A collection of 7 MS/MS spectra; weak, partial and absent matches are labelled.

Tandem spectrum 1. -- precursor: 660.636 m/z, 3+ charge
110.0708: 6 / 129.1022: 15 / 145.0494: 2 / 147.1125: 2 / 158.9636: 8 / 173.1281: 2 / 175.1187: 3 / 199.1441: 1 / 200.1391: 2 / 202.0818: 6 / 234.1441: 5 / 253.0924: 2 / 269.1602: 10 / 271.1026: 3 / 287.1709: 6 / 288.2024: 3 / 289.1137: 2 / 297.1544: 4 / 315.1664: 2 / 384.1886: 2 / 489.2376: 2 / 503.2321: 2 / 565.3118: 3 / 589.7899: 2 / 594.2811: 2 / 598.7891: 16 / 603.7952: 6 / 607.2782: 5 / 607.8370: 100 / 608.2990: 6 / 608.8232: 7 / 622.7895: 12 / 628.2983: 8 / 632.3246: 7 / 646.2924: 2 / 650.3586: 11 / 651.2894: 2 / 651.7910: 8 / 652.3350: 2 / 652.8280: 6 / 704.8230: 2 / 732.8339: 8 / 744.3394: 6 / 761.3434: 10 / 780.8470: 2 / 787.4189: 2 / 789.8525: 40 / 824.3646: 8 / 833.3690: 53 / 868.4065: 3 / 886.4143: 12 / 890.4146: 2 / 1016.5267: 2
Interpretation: GGSISGGGYGSGGGK(+57.02)HSSGGGSR - outside chance
Neutral mass: 1978.886 Da
Explained peaks:
- 833.37: y_19++
- 789.85: y_18++
- 622.79: y_14++
- 761.34: y_17++
- 824.36: y_19-H2O++
- 732.83: y_16++
- 202.08: b_3
- 744.34: y_8
- 287.17: a_4
- 110.07: imm H
- 607.28: y_7
- 297.15: b_4-H2O
- 175.12: y_1
- 780.85: y_18-H2O++
- 594.28: y_13++
- 315.17: b_4
- 384.19: b_5-H2O
- 289.11: int. SSGG

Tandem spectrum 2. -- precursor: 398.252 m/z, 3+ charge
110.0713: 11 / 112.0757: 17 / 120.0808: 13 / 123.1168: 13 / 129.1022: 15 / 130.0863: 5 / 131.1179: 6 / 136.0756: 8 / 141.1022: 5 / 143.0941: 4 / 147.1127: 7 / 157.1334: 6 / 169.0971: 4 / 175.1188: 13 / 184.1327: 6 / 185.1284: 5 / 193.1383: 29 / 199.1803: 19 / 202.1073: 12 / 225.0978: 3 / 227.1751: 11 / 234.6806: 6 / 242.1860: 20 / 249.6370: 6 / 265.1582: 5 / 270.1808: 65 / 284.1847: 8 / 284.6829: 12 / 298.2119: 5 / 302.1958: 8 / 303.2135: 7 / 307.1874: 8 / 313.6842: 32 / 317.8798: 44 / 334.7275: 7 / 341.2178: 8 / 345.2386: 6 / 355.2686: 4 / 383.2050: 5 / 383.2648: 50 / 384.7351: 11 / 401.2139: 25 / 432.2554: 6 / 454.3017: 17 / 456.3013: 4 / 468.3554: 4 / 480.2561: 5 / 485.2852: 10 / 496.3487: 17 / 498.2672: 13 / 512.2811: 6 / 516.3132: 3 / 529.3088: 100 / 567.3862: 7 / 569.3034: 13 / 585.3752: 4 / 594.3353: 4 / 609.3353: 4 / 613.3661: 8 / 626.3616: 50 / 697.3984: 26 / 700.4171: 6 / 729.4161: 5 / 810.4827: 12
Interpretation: (+27.99)-IKIIAPPERK - probable
Neutral mass: 1191.734 Da
Explained peaks:
- 529.31: y_4
- 270.18: b_2
- 626.36: y_5
- 383.26: b_3
- 313.68: y_5++
- 697.40: y_6
- 242.19: a_2
- 199.18: int. II-CO
- 496.35: b_4
- 129.10: y_1-H2O
- 810.48: y_7
- 227.18: int. II
- 567.39: b_5
- 147.11: y_1
- 303.21: y_2
- 432.26: y_3
- 512.28: y_4-NH3
- 157.13: int. IA-CO
- 130.09: y_1-NH3
- 185.13: int. IA
- 265.16: y_4++
- 298.21: int. IIA
- 480.26: int. PPER
- 383.21: int. PER
- 141.10: int. AP-CO
- 468.36: a_4
- 169.10: int. AP
- 355.27: a_3
- 609.34: y_5-NH3

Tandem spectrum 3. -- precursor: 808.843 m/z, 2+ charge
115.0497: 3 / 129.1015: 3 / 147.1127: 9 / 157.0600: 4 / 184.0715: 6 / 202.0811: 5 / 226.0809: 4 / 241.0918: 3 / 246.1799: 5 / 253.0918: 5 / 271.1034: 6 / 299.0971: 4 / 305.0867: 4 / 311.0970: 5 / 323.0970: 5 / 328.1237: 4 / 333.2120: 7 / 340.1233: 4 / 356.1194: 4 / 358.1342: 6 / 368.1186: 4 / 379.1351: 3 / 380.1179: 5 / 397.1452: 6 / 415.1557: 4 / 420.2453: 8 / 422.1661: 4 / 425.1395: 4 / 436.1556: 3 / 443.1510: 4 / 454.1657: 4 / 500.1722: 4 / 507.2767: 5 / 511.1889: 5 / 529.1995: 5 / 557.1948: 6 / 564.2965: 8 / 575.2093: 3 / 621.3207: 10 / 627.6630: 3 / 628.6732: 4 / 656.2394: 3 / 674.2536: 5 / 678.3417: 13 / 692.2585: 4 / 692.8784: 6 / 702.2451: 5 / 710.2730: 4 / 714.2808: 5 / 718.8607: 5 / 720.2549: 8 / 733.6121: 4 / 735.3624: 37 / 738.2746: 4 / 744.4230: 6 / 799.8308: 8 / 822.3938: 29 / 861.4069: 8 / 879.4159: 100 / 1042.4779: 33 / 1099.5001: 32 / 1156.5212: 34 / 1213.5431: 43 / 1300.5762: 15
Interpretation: GGSS(+27.99)SGGGYGSGGGGSSSVK - probable
Taxon: Homo sapiens
Neutral mass: 1615.671 Da
Explained peaks:
- 879.42: y_11
- 1213.54: y_15
- 735.36: y_9
- 1156.52: y_14
- 1042.48: y_12
- 1099.50: y_13
- 822.39: y_10
- 1300.58: y_16
- 678.34: y_8
- 621.32: y_7
- 147.11: y_1
- 799.83: precursor-H2O++
- 720.25: b_9-H2O
- 861.41: y_11-H2O
- 564.30: y_6
- 420.25: y_4
- 333.21: y_3
- 184.07: b_3-H2O
- 557.19: b_8-H2O
- 507.28: y_5
- 246.18: y_2
- 202.08: b_3
- 500.17: b_7-H2O
- 443.15: b_6-H2O
- 710.27: a_9
- 299.10: b_4-H2O
- 738.27: b_9
- 575.21: b_8
- 129.10: y_1-H2O
- 115.05: b_2

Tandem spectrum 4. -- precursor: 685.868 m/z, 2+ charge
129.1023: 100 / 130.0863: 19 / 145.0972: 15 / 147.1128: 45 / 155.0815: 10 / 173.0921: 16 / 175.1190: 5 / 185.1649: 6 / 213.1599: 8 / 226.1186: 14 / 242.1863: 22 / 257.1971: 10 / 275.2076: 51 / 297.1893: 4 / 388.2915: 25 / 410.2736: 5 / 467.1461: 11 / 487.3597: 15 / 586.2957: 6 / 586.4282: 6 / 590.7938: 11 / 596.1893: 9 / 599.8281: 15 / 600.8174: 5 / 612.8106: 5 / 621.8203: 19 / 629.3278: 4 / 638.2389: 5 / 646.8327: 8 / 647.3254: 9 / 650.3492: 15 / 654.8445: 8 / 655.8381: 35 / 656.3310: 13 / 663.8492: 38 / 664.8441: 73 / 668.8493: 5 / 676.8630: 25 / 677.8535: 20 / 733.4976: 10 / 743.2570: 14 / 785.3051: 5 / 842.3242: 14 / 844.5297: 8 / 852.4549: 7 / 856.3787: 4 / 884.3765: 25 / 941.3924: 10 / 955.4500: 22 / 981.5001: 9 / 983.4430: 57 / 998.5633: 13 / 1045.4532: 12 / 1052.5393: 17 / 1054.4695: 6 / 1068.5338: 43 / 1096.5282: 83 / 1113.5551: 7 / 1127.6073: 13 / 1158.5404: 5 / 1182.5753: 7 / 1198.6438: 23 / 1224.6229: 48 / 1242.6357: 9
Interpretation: ATAENEFVVLKK plus a sodium ion in place of a proton (+21.982 Da), site not determined - probable
Taxon: Homo sapiens
Neutral mass: 1369.721 Da
Explained peaks:
- 129.10: y_1-H2O
- 1096.53: b_10
- 983.44: b_9
- 275.21: y_2
- 1224.62: b_11
- 147.11: y_1
- 1068.53: a_10
- 884.38: b_8
- 676.86: precursor-H2O++
- 388.29: y_3
- 1198.64: y_10
- 955.45: a_9
- 242.19: int. LK
- 130.09: y_1-NH3
- 173.09: b_2
- 487.36: y_4
- 650.35: y_11++
- 599.83: y_10++
- 145.10: a_2
- 226.12: b_3-H2O
- 998.56: y_8
- 1127.61: y_9
- 155.08: b_2-H2O
- 257.20: y_2-H2O
- 733.50: y_6
- 213.16: int. VL
- 586.43: y_5
- 185.16: int. VL-CO
- 785.31: b_7
- 638.24: b_6
- 612.81: b_11++
- 856.38: a_8

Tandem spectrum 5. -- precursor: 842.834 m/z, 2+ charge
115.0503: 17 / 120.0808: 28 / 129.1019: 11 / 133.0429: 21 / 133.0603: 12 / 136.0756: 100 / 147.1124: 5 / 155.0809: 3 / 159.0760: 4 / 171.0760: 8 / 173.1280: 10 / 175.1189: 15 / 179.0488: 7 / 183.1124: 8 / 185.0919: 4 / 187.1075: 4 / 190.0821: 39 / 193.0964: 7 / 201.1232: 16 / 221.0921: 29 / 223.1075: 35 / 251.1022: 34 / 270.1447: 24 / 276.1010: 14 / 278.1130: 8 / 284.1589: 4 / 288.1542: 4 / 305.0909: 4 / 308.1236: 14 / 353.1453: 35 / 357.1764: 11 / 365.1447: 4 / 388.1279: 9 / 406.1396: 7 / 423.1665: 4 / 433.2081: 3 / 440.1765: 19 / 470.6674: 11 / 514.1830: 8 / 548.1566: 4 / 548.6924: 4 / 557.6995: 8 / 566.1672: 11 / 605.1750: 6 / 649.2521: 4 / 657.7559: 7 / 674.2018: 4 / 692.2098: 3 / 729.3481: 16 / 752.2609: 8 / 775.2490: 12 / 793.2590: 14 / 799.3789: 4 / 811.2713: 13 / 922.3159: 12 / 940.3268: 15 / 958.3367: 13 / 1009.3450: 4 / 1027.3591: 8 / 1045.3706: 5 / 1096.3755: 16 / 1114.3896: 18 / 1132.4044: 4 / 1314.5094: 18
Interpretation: TGSC(+57.02)C(+57.02)GSTFSSLSYGGG - secure
Neutral mass: 1683.653 Da
Explained peaks:
- 136.08: imm Y
- 190.08: y_3
- 353.15: y_4
- 223.11: int. SY-CO
- 251.10: int. SY
- 221.09: int. YG
- 120.08: imm F
- 270.14: int. SSL-H2O
- 133.04: imm C(cam)
- 440.18: y_5
- 1314.51: b_13-H2O
- 1114.39: b_11-H2O
- 115.05: y_2-H2O
- 201.12: int. SL
- 940.33: b_9-H2O
- 308.12: int. SYG
- 793.26: b_8-H2O
- 958.34: b_9
- 811.27: b_8
- 133.06: y_2
- 566.17: b_5
- 173.13: int. SL-CO
- 388.13: b_4-H2O
- 183.11: int. SL-H2O
- 1027.36: b_10-H2O
- 278.11: int. YGG
- 406.14: b_4
- 193.10: int. YG-CO
- 605.18: b_6-H2O
- 1045.37: b_10
- 159.08: b_2
- 365.14: int. SYGG
- 548.16: b_5-H2O
- 1132.40: b_11
- 288.15: int. SSL
- 305.09: int. GSC(+57.02)
- 692.21: b_7-H2O

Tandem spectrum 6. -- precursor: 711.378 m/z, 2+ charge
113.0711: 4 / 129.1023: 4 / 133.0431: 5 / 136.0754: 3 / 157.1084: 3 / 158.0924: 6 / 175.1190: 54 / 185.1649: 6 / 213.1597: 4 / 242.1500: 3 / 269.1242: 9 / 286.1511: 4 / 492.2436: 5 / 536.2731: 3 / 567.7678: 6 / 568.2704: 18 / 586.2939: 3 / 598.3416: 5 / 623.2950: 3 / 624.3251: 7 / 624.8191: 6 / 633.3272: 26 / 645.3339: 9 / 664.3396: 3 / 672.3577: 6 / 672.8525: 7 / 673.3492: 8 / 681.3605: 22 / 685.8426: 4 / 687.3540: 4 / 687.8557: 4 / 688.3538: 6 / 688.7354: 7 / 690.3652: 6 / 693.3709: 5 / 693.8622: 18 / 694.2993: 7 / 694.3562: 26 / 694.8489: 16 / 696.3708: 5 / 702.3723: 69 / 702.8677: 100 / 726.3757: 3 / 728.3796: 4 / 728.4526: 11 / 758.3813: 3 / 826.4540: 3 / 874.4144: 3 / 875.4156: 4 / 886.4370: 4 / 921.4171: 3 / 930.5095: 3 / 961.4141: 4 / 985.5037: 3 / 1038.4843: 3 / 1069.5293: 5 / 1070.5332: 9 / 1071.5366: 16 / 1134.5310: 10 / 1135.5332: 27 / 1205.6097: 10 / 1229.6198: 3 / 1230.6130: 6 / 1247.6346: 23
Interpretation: QLVESDINGLRR + a sodium ion in place of a proton (+21.982 Da) (site open) - outside chance
Neutral mass: 1420.741 Da
Explained peaks:
- 702.87: precursor-NH3++
- 702.37: precursor-H2O++
- 175.12: y_1
- 1247.63: b_11
- 728.45: y_6
- 624.33: b_11++
- 694.30: b_6
- 158.09: y_1-NH3
- 1230.61: b_11-NH3
- 185.16: int. LV-CO
- 598.34: y_5-NH3
- 492.24: b_4
- 213.16: int. LV
- 242.15: b_2
- 157.11: y_1-H2O
- 930.51: y_8
- 1229.62: b_11-H2O
- 826.45: y_7-NH3

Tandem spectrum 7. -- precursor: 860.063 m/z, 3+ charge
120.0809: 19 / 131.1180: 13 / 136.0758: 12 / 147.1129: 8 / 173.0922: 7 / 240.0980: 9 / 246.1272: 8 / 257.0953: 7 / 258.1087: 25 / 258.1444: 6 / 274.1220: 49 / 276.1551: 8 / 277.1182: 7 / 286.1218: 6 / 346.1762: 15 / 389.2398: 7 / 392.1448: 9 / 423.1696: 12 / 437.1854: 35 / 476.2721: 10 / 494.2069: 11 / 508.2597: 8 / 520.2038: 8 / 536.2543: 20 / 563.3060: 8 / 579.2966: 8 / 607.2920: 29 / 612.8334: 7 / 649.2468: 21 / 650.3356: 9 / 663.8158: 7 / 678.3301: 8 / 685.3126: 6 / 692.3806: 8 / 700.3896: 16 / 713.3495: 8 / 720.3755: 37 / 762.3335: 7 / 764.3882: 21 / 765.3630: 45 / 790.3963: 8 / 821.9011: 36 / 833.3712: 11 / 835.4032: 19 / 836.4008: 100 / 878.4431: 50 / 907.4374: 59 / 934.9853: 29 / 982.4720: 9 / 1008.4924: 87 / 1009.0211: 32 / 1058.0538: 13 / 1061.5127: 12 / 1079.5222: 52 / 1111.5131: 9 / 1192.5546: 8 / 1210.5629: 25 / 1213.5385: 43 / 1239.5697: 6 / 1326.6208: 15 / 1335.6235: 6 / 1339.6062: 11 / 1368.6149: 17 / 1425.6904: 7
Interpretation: LC(+57.02)YVALDFEQEMATAAS(+27.99)SSSLEK - uncertain / LC(+57.02)YVALDFEQEMATAASS(+27.99)SSLEK - uncertain
These differ only in where the modification sits.
Neutral mass: 2577.167 Da
Explained peaks for the first candidate:
- 836.40: y_8
- 1008.49: y_10
- 907.44: y_9
- 1079.52: y_11
- 274.12: b_2
- 765.36: y_7
- 720.38: b_6
- 437.19: b_3
- 607.29: b_5
- 1210.56: y_12
- 258.11: int. EQ
- 536.25: b_4
- 835.40: b_7
- 120.08: imm F
- 1368.61: b_11
- 136.08: imm Y
- 1061.51: y_11-H2O
- 423.17: int. C(+57.02)YV
- 1339.61: y_13
- 494.21: int. C(+57.02)YVA
- 476.27: y_4
- 1111.51: b_9
- 650.34: y_6
- 982.47: b_8
- 392.14: int. DFE
- 240.10: int. EQ-H2O
- 246.13: a_2
- 579.30: a_5
- 692.38: a_6
- 147.11: y_1
- 1192.55: y_12-H2O
- 520.20: int. DFEQ
- 563.31: y_5
- 276.16: y_2
- 508.26: a_4
- 173.09: int. AT
- 277.12: int. FE
- 389.24: y_3
- 1239.57: b_10
- 258.14: y_2-H2O

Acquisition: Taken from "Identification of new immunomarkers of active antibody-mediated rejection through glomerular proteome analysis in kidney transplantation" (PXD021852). Derived from Homo sapiens. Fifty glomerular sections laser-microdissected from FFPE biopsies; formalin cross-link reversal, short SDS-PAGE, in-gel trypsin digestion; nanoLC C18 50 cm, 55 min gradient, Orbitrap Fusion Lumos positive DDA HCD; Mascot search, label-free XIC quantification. Proteins were proteolysed with trypsin. The instrument was Orbitrap Fusion Lumos.